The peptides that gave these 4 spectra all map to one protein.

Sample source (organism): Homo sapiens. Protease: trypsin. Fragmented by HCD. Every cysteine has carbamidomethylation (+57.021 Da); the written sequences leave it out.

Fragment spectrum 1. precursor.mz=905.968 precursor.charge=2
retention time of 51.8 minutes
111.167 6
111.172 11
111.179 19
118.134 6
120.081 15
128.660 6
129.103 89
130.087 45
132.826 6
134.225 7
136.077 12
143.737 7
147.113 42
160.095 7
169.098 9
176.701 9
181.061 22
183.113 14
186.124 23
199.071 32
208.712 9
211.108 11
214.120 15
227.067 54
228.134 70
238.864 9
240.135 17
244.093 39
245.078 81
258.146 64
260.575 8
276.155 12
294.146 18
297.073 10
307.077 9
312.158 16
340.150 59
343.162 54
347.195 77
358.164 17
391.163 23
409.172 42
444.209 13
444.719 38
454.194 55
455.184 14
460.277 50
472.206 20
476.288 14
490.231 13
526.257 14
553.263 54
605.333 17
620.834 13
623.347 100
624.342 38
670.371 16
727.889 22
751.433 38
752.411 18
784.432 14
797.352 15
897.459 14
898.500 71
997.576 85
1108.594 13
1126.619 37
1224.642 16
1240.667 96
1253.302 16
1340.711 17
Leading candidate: EDLNVNEVFKYLAEK
Estimated confidence: 0.99
Explained peaks: [(120.08, "imm. F"), (129.10, "y1-H2O"), (130.09, "y1-NH3"), (136.08, "imm. Y"), (147.11, "y1"), (186.12, "NV-CO internal"), (214.12, "NV internal"), (227.07, "b2-H2O"), (228.13, "LN internal"), (244.09, "NE internal"), (245.08, "b2"), (258.15, "y2-H2O"), (276.16, "y2"), (340.15, "b3-H2O"), (343.16, "DLN internal"), (347.20, "y3"), (358.16, "b3"), (444.21, "a4"), (454.19, "b4-H2O"), (455.18, "b4-NH3"), (460.28, "y4"), (472.21, "b4"), (476.29, "KYLA internal"), (490.23, "NEVF internal"), (553.26, "b5-H2O"), (605.33, "y5-H2O"), (620.83, "y10^2"), (623.35, "y5"), (670.37, "y11^2"), (751.43, "y6"), (897.46, "precursor-NH3^2"), (898.50, "y7"), (997.58, "y8"), (1108.59, "y9-H2O"), (1126.62, "y9"), (1240.67, "y10")]

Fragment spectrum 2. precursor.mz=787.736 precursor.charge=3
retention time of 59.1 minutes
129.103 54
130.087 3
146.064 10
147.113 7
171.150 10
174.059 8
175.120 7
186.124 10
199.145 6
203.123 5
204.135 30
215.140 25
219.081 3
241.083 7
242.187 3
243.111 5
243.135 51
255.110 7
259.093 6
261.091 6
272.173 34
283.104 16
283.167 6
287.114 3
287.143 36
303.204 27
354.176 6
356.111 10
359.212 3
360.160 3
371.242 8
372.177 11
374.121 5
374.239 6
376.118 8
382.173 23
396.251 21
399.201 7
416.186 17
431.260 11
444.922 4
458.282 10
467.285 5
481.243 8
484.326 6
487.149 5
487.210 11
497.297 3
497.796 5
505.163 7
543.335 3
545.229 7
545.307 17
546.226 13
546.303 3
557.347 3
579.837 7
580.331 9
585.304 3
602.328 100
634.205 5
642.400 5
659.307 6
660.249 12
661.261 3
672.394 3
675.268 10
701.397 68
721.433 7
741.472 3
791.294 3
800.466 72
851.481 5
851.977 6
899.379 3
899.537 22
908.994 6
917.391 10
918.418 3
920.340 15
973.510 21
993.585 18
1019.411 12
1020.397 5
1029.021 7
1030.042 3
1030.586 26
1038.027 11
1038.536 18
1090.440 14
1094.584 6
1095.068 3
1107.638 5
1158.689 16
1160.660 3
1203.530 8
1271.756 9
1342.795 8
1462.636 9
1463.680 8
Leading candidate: [+42.0106]-MLEEDMEVAIKMVVVGNGAVGK
Estimated confidence: 0.99
Explained peaks: [(129.10, "y1-H2O"), (130.09, "y1-NH3"), (146.06, "a1"), (147.11, "y1"), (171.15, "VV-CO internal"), (174.06, "b1"), (186.12, "y2-H2O"), (199.15, "VV internal"), (204.14, "y2"), (215.14, "LE-CO internal"), (241.08, "EE-H2O internal"), (242.19, "IK internal"), (243.11, "NGA internal"), (243.14, "LE internal"), (259.09, "EE internal"), (261.09, "ME internal"), (287.14, "b2"), (303.20, "y3"), (356.11, "EED-H2O internal"), (359.21, "KMV internal"), (360.16, "MEV internal"), (372.18, "LEE internal"), (374.12, "EED internal"), (374.24, "y4"), (376.12, "EDM internal"), (416.19, "b3"), (431.26, "y5"), (458.28, "KMVV internal"), (505.16, "EEDM internal"), (545.23, "b4"), (545.31, "y6"), (579.84, "y12^2"), (585.30, "y7-NH3"), (602.33, "y7"), (701.40, "y8"), (721.43, "y15^2"), (791.29, "b6"), (800.47, "y9"), (851.48, "y17^2"), (851.98, "y17^2 iso1"), (899.54, "y10"), (908.99, "y18^2"), (920.34, "b7"), (973.51, "y19^2"), (1019.41, "b8"), (1029.02, "y20-H2O^2"), (1030.59, "y11"), (1038.03, "y20^2"), (1038.54, "y20^2 iso1"), (1090.44, "b9"), (1094.58, "y21^2"), (1203.53, "b10"), (1271.76, "y13"), (1342.80, "y14")]

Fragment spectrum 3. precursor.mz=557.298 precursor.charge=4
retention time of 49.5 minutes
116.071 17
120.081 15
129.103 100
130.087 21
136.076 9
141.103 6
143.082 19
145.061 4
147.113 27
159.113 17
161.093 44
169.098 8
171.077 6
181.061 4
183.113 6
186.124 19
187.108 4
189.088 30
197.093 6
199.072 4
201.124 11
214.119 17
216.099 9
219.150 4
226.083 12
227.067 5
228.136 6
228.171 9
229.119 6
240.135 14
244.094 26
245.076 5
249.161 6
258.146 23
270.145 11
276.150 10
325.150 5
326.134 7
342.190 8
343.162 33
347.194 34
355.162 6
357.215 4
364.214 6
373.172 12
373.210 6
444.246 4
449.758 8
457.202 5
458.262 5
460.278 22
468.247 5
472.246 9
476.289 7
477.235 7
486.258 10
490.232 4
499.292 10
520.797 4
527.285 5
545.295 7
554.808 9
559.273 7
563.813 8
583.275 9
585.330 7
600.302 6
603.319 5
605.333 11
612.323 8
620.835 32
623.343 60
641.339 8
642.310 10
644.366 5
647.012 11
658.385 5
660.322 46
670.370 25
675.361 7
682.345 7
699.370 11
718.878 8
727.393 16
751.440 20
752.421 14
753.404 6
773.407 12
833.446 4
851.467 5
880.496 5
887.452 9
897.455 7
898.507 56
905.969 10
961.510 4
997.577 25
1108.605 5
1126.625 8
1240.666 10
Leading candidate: TSVKEDLNVNEVFKYLAEK
Estimated confidence: 0.99
Explained peaks: [(120.08, "imm. F"), (129.10, "y1-H2O"), (130.09, "y1-NH3"), (136.08, "imm. Y"), (147.11, "y1"), (159.11, "SV-CO internal"), (161.09, "a2"), (169.10, "SV-H2O internal"), (171.08, "b2-H2O"), (186.12, "NV-CO internal"), (187.11, "SV internal"), (189.09, "b2"), (201.12, "DL-CO internal"), (214.12, "NV internal"), (216.10, "NE-CO internal"), (226.08, "NE-H2O internal"), (227.07, "ED-H2O internal"), (228.14, "LN internal"), (228.17, "VK internal"), (229.12, "DL internal"), (244.09, "NE internal"), (245.08, "ED internal"), (258.15, "y2-H2O"), (270.15, "b3-H2O"), (343.16, "DLN internal"), (347.19, "y3"), (355.16, "KED-H2O internal"), (357.22, "VKE internal"), (373.17, "KED internal"), (444.25, "SVKE internal"), (449.76, "y7^2"), (460.28, "y4"), (472.25, "VKED internal"), (476.29, "KYLA internal"), (477.24, "YLAE internal"), (486.26, "KEDL internal"), (490.23, "NEVF internal"), (499.29, "y8^2"), (527.29, "b5-H2O"), (545.30, "b5"), (554.81, "y9-H2O^2"), (563.81, "y9^2"), (605.33, "y5-H2O"), (612.32, "y10-NH3^2"), (620.84, "y10^2"), (623.34, "y5"), (642.31, "b6-H2O"), (647.01, "y16^3"), (660.32, "b6"), (670.37, "y11^2"), (718.88, "y12-NH3^2"), (727.39, "y12^2"), (751.44, "y6"), (773.41, "b7"), (880.50, "y7-H2O"), (887.45, "b8"), (897.46, "y15-NH3^2"), (898.51, "y7"), (905.97, "y15^2"), (961.51, "y16-NH3^2"), (997.58, "y8"), (1108.61, "y9-H2O"), (1126.63, "y9"), (1240.67, "y10")]

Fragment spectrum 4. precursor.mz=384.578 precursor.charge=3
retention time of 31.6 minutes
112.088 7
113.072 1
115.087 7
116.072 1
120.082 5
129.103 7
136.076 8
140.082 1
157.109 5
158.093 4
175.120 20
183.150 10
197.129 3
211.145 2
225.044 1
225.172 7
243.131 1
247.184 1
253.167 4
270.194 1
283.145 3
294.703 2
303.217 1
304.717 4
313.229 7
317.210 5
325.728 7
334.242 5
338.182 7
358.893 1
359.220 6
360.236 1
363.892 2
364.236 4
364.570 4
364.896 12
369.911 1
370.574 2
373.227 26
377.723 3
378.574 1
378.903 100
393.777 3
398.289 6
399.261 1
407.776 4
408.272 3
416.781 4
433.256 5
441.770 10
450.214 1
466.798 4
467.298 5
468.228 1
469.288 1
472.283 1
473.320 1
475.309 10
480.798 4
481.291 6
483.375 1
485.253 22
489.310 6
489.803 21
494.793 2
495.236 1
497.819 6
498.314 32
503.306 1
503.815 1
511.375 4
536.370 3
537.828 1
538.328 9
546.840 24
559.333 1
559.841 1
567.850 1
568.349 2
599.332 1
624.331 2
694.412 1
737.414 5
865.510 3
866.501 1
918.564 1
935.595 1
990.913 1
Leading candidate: RLKLRFYR
Estimated confidence: 0.99
Explained peaks: [(112.09, "imm. R-NH3"), (120.08, "imm. F"), (136.08, "imm. Y"), (157.11, "y1-H2O"), (158.09, "y1-NH3"), (175.12, "y1"), (243.13, "y3^2"), (247.18, "b4-H2O^2"), (253.17, "b2-NH3"), (270.19, "b2"), (325.73, "b5-NH3^2"), (334.24, "b5^2"), (338.18, "y2"), (377.72, "y5^2"), (378.57, "precursor-H2O^3"), (378.90, "precursor-NH3^3"), (398.29, "b3"), (399.26, "b6-NH3^2"), (407.78, "b6^2"), (433.26, "y6-NH3^2"), (441.77, "y6^2"), (468.23, "y3-NH3"), (480.80, "b7-NH3^2"), (483.38, "a4"), (485.25, "y3"), (489.31, "b7^2"), (489.80, "y7-NH3^2"), (498.31, "y7^2"), (511.38, "b4"), (624.33, "y4-NH3"), (737.41, "y5-NH3"), (865.51, "y6-NH3")]

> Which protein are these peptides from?
Ras-related protein Rab-23 (RAB23, Q9ULC3).

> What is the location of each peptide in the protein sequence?
MLEEDMEVAIKMVVVGNGAVGK (1-22), RLKLRFYR (142-149), TSVKEDLNVNEVFKYLAEK (150-168), EDLNVNEVFKYLAEK (154-168).

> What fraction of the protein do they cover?
21% of the sequence (49 out of 237 residues).